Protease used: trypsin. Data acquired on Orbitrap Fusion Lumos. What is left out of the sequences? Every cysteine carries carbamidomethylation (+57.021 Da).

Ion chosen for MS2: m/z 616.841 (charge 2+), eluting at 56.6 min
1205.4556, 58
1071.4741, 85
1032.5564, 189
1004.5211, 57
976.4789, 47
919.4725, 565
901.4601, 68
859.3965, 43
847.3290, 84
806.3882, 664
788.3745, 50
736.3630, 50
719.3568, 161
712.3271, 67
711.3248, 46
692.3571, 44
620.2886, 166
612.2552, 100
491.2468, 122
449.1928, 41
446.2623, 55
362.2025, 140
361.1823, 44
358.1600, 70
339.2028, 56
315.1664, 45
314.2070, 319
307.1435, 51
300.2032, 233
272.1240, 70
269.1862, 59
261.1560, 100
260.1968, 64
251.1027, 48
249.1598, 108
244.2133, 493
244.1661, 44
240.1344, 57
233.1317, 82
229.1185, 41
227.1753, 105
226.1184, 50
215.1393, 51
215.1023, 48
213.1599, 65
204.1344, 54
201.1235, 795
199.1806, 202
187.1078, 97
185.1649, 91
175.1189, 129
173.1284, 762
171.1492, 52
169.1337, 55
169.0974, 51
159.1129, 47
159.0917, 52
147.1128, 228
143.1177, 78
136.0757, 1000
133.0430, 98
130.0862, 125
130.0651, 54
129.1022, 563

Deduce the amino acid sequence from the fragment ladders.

Precursor record: m/z 616.841 | charge 2+ | neutral mass 1231.667 Da.

y series, C-terminal residue first, counted from water plus a proton (19.018):
y1 147.1128: +128.0950 = K
y2 261.1560: +114.0432 = N
y3 362.2025: +101.0465 = T
y4 491.2468: +129.0443 = E
y5 620.2886: +129.0418 = E
y6 719.3568: +99.0682 = V
y7 806.3882: +87.0314 = S
y8 919.4725: +113.0843 = L/I
y9 1032.5564: +113.0839 = L/I
Mass difference, last y ion to MH+: 200.12 = a mass that would fit L/I + S, or T + V

b series, read from the N-terminus, beginning at a proton (1.007):
b2 201.1235: +200.1162 = a mass that would fit L/I + S, or T + V
b3 314.2070: +113.0835 = L/I

The steps fix <200.1162>LLSVEETNK, where a mass stands for residues that they leave open. Leu and Ile weigh the same, so both are written L.

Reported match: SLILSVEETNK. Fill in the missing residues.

200.1162: SL, 200.116 by calculation
Total: 1231.666 Da calculated, 1231.667 Da from the precursor.

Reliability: 99%
Peak identities: y(1) at 147.1128 | y(2) at 261.1560 | y(3) at 362.2025 | y(4) at 491.2468 | y(5) at 620.2886 | y(6) at 719.3568 | y(7) at 806.3882 | y(8) at 919.4725 | y(9) at 1032.5564 | b(2) at 201.1235 | b(3) at 314.2070 | y(1)-H2O at 129.1022 | y(1)-NH3 at 130.0862 | y(7)-H2O at 788.3745 | y(8)-H2O at 901.4601 | a(2) at 173.1284 | int SV-CO at 159.1129 | int SV-H2O at 169.0974 | int SV at 187.1078 | int LI-CO at 199.1806 | int LI at 227.1753 | int VE at 229.1185 | int VEE at 358.1600